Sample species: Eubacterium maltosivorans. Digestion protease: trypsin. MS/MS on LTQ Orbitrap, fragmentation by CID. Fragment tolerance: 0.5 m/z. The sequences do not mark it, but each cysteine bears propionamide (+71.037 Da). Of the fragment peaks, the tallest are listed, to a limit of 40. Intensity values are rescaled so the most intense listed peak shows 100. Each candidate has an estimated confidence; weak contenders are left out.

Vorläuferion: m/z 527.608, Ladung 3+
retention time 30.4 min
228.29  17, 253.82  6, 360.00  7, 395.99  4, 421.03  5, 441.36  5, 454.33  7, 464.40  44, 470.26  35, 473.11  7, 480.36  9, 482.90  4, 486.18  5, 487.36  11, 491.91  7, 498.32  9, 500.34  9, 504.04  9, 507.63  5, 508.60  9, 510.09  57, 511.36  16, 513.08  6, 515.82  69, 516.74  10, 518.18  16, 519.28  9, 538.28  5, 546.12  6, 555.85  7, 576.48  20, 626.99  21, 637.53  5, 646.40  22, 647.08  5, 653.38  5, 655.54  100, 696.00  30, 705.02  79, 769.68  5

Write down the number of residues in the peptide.
Length: 15 residues.

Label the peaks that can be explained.
y5 (653.38) | y7(2+) (441.36) | y10(2+) (576.48) | y11(2+) (626.99) | y12(2+) (655.54) | y13(2+) (705.02) | y13(3+) (470.26) | y14(3+) (504.04) | b6-H2O (511.36) | b10(2+) or y13-H2O(3+) (464.40) | y8(2+) or y4-H2O (498.32)

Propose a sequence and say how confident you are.
ATVGTVGNLDHQNVR
Estimated probability: 99%
Lower-ranked matches: none

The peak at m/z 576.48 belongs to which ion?
It is y10(2+) at m/z 576.48: the last 10 residues (VGNLDHQNVR), charge 2+.

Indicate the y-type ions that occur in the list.
y5, y7, y10, y11, y12, y13 and y14.

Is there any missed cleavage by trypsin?
Zero missed sites.